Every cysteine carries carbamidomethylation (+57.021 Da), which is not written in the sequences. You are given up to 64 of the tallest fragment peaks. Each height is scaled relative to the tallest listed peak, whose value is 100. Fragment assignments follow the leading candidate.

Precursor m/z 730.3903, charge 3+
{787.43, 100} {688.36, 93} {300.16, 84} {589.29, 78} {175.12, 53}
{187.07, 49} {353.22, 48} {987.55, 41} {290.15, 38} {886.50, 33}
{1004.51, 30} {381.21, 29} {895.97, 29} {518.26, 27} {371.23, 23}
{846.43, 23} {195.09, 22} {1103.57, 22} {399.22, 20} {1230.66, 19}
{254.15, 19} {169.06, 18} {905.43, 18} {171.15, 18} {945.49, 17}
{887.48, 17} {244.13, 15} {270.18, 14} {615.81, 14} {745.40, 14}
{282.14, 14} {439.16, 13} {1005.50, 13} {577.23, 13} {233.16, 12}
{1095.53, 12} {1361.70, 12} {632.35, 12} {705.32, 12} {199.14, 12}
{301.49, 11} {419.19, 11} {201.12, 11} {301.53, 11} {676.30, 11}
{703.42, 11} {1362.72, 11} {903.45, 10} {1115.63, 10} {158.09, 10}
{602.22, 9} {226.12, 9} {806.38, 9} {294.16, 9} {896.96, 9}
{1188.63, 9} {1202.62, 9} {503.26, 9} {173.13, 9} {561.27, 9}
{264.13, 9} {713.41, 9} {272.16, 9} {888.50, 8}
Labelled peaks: y1 +R (175.12), y2 +D (290.15), y3 +E (419.19), y4 +V (518.26), y5 +A (589.29), y6 +V (688.36), y7 +V (787.43), y8 +V (886.50), y9 +T (987.55), y10 +K (1115.63), y11 +D (1230.66), y12 +M (1361.70), y13++ +K (745.40), y15++ +SD (846.43), y16++ +V (895.97), y17++ +V (945.49), b2 +EG (187.07), b3 +L (300.16), b4 +V (399.22), y1-NH3 (158.09), b2-H2O (169.06), b3-H2O (282.14), b4-H2O (381.21), a3 (272.16), a4 (371.23), int VV-CO (171.15), int TV-CO (173.13), int VV (199.14), int TV (201.12), int DK (244.13), int GLV (270.18), int KMDK (503.26)
Assignment: EGLVVSDKMDKTVVVAVEDR (almost certain, 99%)
Mods: none | Elemental formula: C93H161N25O33S | Matched intensity: 68% | Cleavages seen: 17 of 19 | Protein: Small ribosomal subunit protein uS17 (rpsQ, A0ABY6ID45) | Location: 20-39 | Observed mass: 2188.149 Da

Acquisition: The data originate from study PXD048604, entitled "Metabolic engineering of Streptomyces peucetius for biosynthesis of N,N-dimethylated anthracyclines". Sample: Streptomyces peucetius subsp. caesius. Digestion was done with trypsin. The fragmentation method was HCD, and the measurements were made on Q Exactive HF.